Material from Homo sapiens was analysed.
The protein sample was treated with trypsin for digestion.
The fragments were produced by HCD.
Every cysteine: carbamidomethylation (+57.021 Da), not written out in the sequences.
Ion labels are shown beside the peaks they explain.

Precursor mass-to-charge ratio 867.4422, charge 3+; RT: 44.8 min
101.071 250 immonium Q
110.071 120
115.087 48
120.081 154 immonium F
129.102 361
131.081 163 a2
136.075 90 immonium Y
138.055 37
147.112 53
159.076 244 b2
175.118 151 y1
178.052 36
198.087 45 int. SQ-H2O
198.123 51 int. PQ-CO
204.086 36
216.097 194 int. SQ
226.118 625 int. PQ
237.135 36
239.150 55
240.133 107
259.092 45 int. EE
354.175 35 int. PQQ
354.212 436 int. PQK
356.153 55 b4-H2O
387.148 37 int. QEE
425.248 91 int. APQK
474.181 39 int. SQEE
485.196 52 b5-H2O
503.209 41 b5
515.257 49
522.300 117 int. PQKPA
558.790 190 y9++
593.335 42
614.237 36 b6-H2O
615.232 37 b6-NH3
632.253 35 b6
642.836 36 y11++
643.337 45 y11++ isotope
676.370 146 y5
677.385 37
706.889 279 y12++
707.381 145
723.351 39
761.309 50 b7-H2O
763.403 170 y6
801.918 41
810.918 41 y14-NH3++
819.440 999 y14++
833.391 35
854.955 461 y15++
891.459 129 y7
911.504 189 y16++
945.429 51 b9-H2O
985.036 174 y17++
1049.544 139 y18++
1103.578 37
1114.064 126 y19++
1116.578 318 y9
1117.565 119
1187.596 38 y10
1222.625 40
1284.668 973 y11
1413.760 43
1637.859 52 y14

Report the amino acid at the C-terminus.
R (arginine).

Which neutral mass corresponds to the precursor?
Subtract 1.00728 from the m/z and multiply the result by 3: 2599.305 Da.

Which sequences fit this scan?
- SASQEEFLAPQKPAPQQSPYIQR	99%

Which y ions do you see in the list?
y1, y5, y6, y7, y9, y10, y11, y12, y14, y15, y16, y17, y18 and y19.

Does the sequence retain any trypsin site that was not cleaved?
No.

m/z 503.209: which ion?
The peak at m/z 503.209 belongs to b5, i.e. the first 5 residues (SASQE), charge 1+.